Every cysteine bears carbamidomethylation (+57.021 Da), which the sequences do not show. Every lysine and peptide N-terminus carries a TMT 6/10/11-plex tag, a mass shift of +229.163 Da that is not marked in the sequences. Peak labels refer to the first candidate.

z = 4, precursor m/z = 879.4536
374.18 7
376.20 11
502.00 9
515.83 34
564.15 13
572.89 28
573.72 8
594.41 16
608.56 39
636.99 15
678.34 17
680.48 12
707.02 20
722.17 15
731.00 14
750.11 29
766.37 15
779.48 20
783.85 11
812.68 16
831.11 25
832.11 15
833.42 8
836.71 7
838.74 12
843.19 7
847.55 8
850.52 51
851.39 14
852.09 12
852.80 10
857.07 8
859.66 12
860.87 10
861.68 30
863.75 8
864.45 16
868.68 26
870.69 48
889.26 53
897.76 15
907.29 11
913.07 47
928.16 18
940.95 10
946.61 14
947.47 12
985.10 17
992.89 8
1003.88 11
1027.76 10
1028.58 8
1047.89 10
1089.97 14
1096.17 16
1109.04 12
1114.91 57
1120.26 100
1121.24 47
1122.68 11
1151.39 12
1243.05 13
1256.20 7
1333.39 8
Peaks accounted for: y1 at 376.20; y4 at 678.34; y5 at 779.48; y6 at 850.52; y13(2+) at 928.16; y14(2+) at 992.89; y20(2+) at 1243.05; b2(2+) at 374.18; b5(2+) at 515.83; b6(2+) at 572.89; b7(2+) at 608.56; b8(2+) at 636.99; b9(2+) at 680.48; b10(2+) at 731.00; b11(2+) at 766.37; b12(2+) at 831.11; b19(2+) at 1333.39; b19(3+) at 889.26; b20(3+) at 913.07; y6-NH3 at 833.42; y6 iso1 at 851.39
Call: CKGPENAGSTAETKETSNDATNGMK
Reliability: 0.99
Molecular formula: C133[13C]16H248N36[15N]4O52S2; Calculated mass: 3513.7851 Da; From protein: ADP-ribosylation factor guanine nucleotide-exchange factor SEC7 (SEC7, P11075)

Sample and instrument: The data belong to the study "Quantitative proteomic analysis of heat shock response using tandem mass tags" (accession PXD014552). The material is from Saccharomyces cerevisiae. Reduction (TCEP), alkylation (iodoacetamide), chloroform-methanol cleanup, trypsin digestion, Sep-Pak desalting, TMT 2-plex labelling, basic-pH C18 fractionation into super-fractions, nano-LC C18 on Orbitrap Fusion/Lumos with CID MS2 ion trap and SPS-HCD MS3 (multinotch). Sample details: run type: fraction series; method: TMT 2-plex, multinotch SPS-MS3, Orbitrap Fusion; fraction: super-fraction 2. Low-resolution MS/MS; allow 0.5 m/z on fragment masses.